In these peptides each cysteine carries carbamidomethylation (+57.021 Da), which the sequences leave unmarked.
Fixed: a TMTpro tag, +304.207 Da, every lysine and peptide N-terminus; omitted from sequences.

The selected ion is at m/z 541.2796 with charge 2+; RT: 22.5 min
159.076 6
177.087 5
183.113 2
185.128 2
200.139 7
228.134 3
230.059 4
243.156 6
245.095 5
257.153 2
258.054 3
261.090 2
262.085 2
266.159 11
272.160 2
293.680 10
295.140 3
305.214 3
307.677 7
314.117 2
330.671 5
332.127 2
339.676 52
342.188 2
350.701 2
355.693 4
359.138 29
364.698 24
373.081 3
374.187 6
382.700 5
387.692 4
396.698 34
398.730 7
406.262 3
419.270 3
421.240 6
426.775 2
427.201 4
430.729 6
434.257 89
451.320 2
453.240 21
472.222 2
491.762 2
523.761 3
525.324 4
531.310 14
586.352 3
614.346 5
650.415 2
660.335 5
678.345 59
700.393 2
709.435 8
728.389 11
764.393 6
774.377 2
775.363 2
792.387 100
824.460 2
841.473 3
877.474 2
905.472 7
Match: EPM(+15.99)NLAS
Est. probability: 0.98
Molecular formula: C39[13C]7H77N9[15N]2O16S | Precursor error: +0.0 ppm | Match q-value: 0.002 | Peptide ends: one end was not made by the enzyme | Order taken from the database: A6-S7
Explained peaks: {"y2": 177.087, "b1": 434.257, "b2": 531.310, "b3": 678.345, "b4": 792.387, "b5": 905.472, "y2-H2O": 159.076, "y3-H2O": 272.160, "b3-CH4SO": 614.346, "b3-H2O": 660.335, "b4-CH4SO": 728.389, "b4-H2O": 774.377, "b4-NH3": 775.363, "b5-CH4SO": 841.473, "a1": 406.262, "a4": 764.393, "a5": 877.474, "int LA": 185.128, "int NL-CO": 200.139, "int NL": 228.134, "int PM(+15.99)": 245.095, "int M(+15.99)N": 262.085, "int PM(+15.99)N": 359.138, "int PM(+15.99)NL": 472.222, "cleaved tag": 305.214}

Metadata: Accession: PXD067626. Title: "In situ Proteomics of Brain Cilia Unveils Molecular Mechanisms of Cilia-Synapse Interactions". Species of origin: Mus musculus. Experimental condition: extract: streptavidin-enriched biotinylated proteins; fraction: fraction 3. For digestion, trypsin was used. Dissociation method: HCD.